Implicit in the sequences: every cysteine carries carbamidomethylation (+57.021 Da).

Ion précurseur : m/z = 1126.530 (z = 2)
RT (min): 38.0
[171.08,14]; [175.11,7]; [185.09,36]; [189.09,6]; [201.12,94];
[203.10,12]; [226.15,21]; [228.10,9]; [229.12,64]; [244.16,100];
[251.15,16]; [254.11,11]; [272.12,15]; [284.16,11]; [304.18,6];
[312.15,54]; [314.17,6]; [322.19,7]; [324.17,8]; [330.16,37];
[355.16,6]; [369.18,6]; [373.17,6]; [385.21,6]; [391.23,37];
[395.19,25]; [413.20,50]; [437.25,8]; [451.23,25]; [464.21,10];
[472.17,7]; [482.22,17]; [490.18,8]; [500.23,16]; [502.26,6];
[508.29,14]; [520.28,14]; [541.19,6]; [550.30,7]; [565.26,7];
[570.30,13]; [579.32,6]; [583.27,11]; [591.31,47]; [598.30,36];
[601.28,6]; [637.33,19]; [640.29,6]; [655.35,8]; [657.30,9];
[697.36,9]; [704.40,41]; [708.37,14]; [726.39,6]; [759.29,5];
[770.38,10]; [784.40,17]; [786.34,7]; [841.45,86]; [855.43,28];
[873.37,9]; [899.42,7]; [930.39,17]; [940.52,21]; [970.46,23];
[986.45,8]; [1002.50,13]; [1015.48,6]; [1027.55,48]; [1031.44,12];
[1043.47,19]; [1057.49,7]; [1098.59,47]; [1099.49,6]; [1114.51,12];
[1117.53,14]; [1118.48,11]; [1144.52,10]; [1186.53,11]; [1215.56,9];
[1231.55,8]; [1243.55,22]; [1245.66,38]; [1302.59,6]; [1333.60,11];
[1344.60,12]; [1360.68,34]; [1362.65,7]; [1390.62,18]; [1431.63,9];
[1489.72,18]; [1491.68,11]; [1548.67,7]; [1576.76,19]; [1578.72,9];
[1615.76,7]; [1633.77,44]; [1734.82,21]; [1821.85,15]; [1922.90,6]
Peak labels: 171.08 internal-TS-H2O, 175.11 internal-TT-CO, 185.09 internal-TT-H2O, 189.09 internal-TS, 201.12 a2, 203.10 internal-TT, 226.15 y2-H2O, 229.12 b2, 244.16 y2, 251.15 internal-HL, 312.15 b3-H2O, 314.17 internal-LAE, 322.19 internal-HLA, 324.17 internal-SVH, 330.16 b3, 391.23 y3, 413.20 b4-H2O, 437.25 internal-SVHL, 451.23 internal-HLAE, 500.23 b5-H2O, 502.26 y4-H2O, 520.28 y4, 591.31 y5, 601.28 b6-H2O, 704.40 y6, 841.45 y7, 940.52 y8, 1027.55 y9, 1098.59 y10, 1117.53 prec-H2O(2+), 1245.66 y11, 1360.68 y12, 1489.72 y13, 1548.67 b15, 1576.76 y14, 1615.76 y15-H2O, 1633.77 y15, 1734.82 y16, 1821.85 y17, 1922.90 y18
Match: DLTTSTGSEDFASVHLAEFPK
Certainty: 99%
Calculated monoisotopic mass: 2251.0645 Da
Intensity explained: 63%
Bonds covered: 18 of 20
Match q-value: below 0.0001
Source protein: Isoleucine--tRNA ligase (ileS, A5FM29)
Protein positions: 860-880
Species: Flavobacterium johnsoniae
Residues the ladder does not order: D1-L2, P20-K21

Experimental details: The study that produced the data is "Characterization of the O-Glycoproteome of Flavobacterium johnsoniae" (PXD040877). Sampled organism(s): Flavobacterium johnsoniae UW101. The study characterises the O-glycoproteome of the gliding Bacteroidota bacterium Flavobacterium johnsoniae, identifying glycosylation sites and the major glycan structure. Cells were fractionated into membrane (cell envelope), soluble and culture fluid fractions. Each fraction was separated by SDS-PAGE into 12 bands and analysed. Sample details: strain: UW101; material: soluble fraction; extract: SDS-PAGE gel bands, trypsin digest. enzyme=trypsin. Data acquired on Orbitrap Fusion Lumos.